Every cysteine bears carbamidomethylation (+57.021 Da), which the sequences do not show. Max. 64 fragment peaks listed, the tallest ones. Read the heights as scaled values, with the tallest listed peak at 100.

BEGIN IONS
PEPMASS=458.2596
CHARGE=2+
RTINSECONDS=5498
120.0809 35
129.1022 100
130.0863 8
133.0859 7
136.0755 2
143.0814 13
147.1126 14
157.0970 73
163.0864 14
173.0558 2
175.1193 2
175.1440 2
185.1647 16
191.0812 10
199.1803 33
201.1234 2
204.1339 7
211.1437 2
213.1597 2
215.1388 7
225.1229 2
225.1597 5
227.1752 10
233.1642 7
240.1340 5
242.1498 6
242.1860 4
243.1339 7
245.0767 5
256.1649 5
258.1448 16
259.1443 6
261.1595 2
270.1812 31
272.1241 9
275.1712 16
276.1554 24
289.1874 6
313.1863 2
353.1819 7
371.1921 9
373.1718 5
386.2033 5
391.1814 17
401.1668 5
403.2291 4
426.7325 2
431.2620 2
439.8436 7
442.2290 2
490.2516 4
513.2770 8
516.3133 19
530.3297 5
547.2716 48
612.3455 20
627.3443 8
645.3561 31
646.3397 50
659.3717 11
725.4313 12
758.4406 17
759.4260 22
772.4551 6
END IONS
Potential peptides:
#1 (carb)-LLVGVDEK 90%
PTMs: carbamylation on the N-terminus
Formula: C40H70N10O14
Share of listed intensity explained: 56%
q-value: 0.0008
Protein: ATP-citrate synthase (ACLY, P53396)
Protein positions: 152-159
Protein's organism: Homo sapiens
Residues whose order the peaks leave open: none
Peak labels: 147.1126 [y1] | 276.1554 [y2] | 391.1814 [y3] | 490.2516 [y4] | 547.2716 [y5] | 646.3397 [y6] | 759.4260 [y7] | 157.0970 [b1] | 270.1812 [b2] | 130.0863 [y1-NH3] | 258.1448 [y2-H2O] | 373.1718 [y3-H2O] | 129.1022 [a1] | 242.1860 [a2] | 185.1647 [int LV-CO] | 213.1597 [int LV] | 245.0767 [int DE] | 256.1649 [int VGV] | 272.1241 [int GVD] | 371.1921 [int VGVD] | 401.1668 [int GVDE]

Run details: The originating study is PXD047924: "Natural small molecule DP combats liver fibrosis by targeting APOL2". Taxon: Homo sapiens. Sample details: strain: LX-2; material: hepatic stellate cells (live-cell labeling); comparison: 10 µM DP-PT probe versus no-probe control. The proteins underwent trypsin digestion. Fragmentation was carried out by HCD, with Q Exactive as the instrument.